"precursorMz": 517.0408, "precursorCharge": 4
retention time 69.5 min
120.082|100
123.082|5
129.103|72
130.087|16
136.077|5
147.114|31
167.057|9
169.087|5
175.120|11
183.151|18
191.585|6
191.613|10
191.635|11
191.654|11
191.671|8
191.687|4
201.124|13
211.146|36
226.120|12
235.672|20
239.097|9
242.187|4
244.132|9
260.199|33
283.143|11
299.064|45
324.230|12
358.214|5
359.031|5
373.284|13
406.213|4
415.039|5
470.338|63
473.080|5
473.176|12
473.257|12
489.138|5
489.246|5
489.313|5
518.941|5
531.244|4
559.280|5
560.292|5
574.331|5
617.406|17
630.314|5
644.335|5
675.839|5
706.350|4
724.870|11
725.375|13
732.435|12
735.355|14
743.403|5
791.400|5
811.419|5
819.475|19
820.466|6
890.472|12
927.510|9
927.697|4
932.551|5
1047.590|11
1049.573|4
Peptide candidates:
1. VGDKTELFKDLSDFPLIK - 99%
Modifications: none | Chemical formula: C96H153N21O29 | Mass error: +9.6 ppm | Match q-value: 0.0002 | Protein match: DNA mismatch repair protein Msh3 (MSH3, P20585) | Taxon: Homo sapiens | Precursor neutral mass: 2064.134 Da | Order not fixed by the main ion series: V1-E6
What each peak is: y(1) 147.114 | y(2) 260.199 | y(3) 373.284 | y(4) 470.338 | y(4)^2+ 235.672 | y(5) 617.406 | y(6) 732.435 | y(7) 819.475 | y(8) 932.551 | y(9) 1047.590 | b(6) 630.314 | b(7) 743.403 | b(8) 890.472 | b(13)^2+ 724.870 | y(1)-NH3 130.087 | y(2)-H2O 242.187 | a(2) 129.103 | a(3) 244.132 | PL-CO internal 183.151 | LS internal 201.124 | PL internal 211.146 | PLI internal 324.230 | FPL internal 358.214 | F immonium 120.082 | b(13)^2+ isotope 725.375

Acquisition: Sample from Homo sapiens. Experimental condition: strain: HEK293T; material: cells; treatment: mitomycin C; dose: 100 ng/ml; time: 24 h; extract: tandem affinity purification (streptavidin and S-protein beads). Cleaved with trypsin. Fragmentation: HCD; instrument: Q Exactive.